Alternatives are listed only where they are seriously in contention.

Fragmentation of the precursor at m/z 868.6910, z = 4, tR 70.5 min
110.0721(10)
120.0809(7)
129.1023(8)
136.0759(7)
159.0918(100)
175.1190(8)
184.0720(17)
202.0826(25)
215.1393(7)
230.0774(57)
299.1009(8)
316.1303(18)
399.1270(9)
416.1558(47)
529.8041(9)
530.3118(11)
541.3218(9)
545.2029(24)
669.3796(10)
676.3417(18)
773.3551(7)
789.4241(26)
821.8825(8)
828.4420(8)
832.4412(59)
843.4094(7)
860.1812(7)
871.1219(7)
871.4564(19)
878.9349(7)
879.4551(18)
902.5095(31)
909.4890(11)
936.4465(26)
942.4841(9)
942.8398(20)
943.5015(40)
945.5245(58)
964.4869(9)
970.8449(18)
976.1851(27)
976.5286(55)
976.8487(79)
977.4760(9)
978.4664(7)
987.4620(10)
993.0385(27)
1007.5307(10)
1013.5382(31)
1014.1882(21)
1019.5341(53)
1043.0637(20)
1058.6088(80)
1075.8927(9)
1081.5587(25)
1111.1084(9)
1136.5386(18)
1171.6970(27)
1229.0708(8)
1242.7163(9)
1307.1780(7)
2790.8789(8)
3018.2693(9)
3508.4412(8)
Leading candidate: NDWETTIENFHVVETLADNAIIIYQTHKR via the M+1 peak [90%]
PTMs: none
Calculated mass: 3469.7266 Da
Share of listed intensity explained: 52%
Backbone bonds with an ion: 15 of 28
Organism: Homo sapiens
Observed mass: 3470.735 Da (M+1 peak)
Stretches of unproven order: N1-D2, T5-I7, E8-F10, H11-V12, E14-N19, T26-K28
Fragment assignments: 110.0721 (imm(H)), 120.0809 (imm(F)), 136.0759 (imm(Y)), 159.0918 (imm(W)), 175.1190 (y1), 202.0826 (a2), 215.1393 (TI internal), 230.0774 (b2), 316.1303 (WE internal), 399.1270 (b3-17), 416.1558 (b3), 529.8041 (y8^2), 541.3218 (y4), 545.2029 (b4), 669.3796 (y5), 832.4412 (y6), 871.1219 (y22^3), 871.4564 (y22^3 M+1), 943.5015 (y16^2), 945.5245 (y7), 976.1851 (y25^3), 993.0385 (y17^2), 1058.6088 (y8), 1111.1084 (y19^2), 1171.6970 (y9), 1242.7163 (y10)

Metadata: Sample species: Homo sapiens. The proteins underwent trypsin digestion. Fragmentation was carried out by HCD.